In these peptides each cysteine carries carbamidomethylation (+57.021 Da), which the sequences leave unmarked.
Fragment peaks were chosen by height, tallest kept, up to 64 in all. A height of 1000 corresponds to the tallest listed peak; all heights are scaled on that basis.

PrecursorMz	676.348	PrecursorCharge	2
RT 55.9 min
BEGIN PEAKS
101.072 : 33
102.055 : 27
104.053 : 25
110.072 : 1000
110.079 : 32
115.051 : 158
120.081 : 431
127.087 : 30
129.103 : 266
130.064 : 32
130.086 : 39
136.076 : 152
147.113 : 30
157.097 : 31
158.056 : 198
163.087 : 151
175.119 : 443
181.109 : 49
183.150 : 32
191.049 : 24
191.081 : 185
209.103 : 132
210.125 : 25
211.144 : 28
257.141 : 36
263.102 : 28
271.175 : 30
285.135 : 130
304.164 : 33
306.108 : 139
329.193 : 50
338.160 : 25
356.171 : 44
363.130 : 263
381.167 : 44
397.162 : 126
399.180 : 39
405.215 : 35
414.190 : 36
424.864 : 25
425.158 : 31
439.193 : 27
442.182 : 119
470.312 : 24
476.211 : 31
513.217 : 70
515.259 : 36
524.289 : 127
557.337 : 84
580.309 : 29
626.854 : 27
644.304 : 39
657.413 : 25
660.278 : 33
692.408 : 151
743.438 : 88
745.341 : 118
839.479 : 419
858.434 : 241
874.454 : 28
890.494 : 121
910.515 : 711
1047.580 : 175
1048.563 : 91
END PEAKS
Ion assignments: y1+ (175.12), y5+ (692.41), y6+ (839.48), y7+ (910.52), y8+ (1047.58), y8++ (524.29), b1+ (158.06), b3+ (442.18), b4+ (513.22), b7++ (476.21), y2-NH3+ (271.18), b3-NH3+ (425.16), a3+ (414.19), HA-CO internal (181.11), HA internal (209.10), FH-CO internal (257.14), FH internal (285.14), FHA internal (356.17), YQL internal (405.22), Imm-Q (101.07), Imm-H (110.07), Imm-F (120.08), Imm-Y (136.08)
Best hit: [Carbamyl]-NFHAFYQLLR
Conf.: confident
Not ruled out: none
Modifications: carbamylation on the N-terminus
Molecular formula: C64H90N18O15
Cleavages seen: 7 of 9
Protein match: Unconventional myosin-Ig (MYO1G, B0I1T2)
Position in protein: 200-209

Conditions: Taxonomy: Homo sapiens. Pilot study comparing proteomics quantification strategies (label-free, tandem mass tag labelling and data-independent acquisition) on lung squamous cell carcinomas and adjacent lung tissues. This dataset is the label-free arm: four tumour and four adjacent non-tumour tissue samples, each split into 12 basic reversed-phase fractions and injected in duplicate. Conditions of this sample: material: lung tissue; clinical group: lung squamous cell carcinoma tumor; method: label-free LC-MS/MS, Q Exactive, basic reversed-phase fractionation; fraction: bRPLC fraction 07. Digested with trypsin. Fragmentation type: HCD.